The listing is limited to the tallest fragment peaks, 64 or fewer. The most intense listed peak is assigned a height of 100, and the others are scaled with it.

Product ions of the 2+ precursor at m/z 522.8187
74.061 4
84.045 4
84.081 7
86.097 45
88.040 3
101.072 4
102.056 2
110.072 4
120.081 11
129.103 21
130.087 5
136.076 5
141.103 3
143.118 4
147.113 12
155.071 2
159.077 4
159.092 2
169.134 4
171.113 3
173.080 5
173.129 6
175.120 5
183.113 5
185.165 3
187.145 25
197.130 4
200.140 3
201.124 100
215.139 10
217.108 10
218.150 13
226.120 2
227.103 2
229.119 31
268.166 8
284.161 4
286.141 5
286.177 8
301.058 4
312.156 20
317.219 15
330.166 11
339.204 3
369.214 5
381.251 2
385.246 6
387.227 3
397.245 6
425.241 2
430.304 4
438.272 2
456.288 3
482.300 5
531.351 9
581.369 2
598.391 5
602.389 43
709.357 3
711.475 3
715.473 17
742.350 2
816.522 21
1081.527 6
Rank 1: DLTIATIVAK
ID confidence: 99%
Competing matches: none
Mods: none
Formula: C47H85N11O15
Calculated mass: 1043.6227 Da
Precursor error: +0.2 ppm
Intensity explained: 76%
Cleavages seen: 8 of 9
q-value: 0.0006
Protein: MGS-like domain-containing protein (SMACR_05730, A0A8S8ZBR0)
Protein positions: 418-427
Precursor neutral mass: 1043.623 Da
Peak labels:
74.061 4 imm. T
84.045 4 unassigned
84.081 7 imm. K-NH3
86.097 45 imm. L/I
88.040 3 a1
101.072 4 unassigned
102.056 2 unassigned
110.072 4 unassigned
120.081 11 unassigned
129.103 21 y1-H2O
130.087 5 y1-NH3
136.076 5 unassigned
141.103 3 unassigned
143.118 4 VA-CO internal
147.113 12 y1
155.071 2 unassigned
159.077 4 unassigned
159.092 2 unassigned
169.134 4 unassigned
171.113 3 VA internal
173.080 5 unassigned
173.129 6 unassigned
175.120 5 unassigned
183.113 5 unassigned
185.165 3 unassigned
187.145 25 LT-CO internal
197.130 4 LT-H2O internal
200.140 3 y2-H2O
201.124 100 a2
215.139 10 LT internal
217.108 10 unassigned
218.150 13 y2
226.120 2 unassigned
227.103 2 unassigned
229.119 31 b2
268.166 8 TIA-H2O internal
284.161 4 unassigned
286.141 5 unassigned
286.177 8 TIA internal
301.058 4 unassigned
312.156 20 b3-H2O
317.219 15 y3
330.166 11 b3
339.204 3 unassigned
369.214 5 unassigned
381.251 2 unassigned
385.246 6 ATIV internal
387.227 3 TIAT internal
397.245 6 unassigned
425.241 2 b4-H2O
430.304 4 y4
438.272 2 unassigned
456.288 3 unassigned
482.300 5 unassigned
531.351 9 y5
581.369 2 unassigned
598.391 5 unassigned
602.389 43 y6
709.357 3 unassigned
711.475 3 unassigned
715.473 17 y7
742.350 2 unassigned
816.522 21 y8
1081.527 6 unassigned

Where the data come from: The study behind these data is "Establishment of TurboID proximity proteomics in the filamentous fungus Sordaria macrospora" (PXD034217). Species: Sordaria macrospora. The sample: material: mycelium; medium: Sordaria Westergaard's medium with 50 nM biotin and 40 mg/L arginine; time: 4 days growth; treatment: biotin boost 10 µM, 30 min; extract: biotin affinity purification (Strep-Tactin). The peptides result from digestion with trypsin. Spectra were acquired on Q Exactive HF. Fragments with a clear isotope pattern were recalculated as singly charged ions.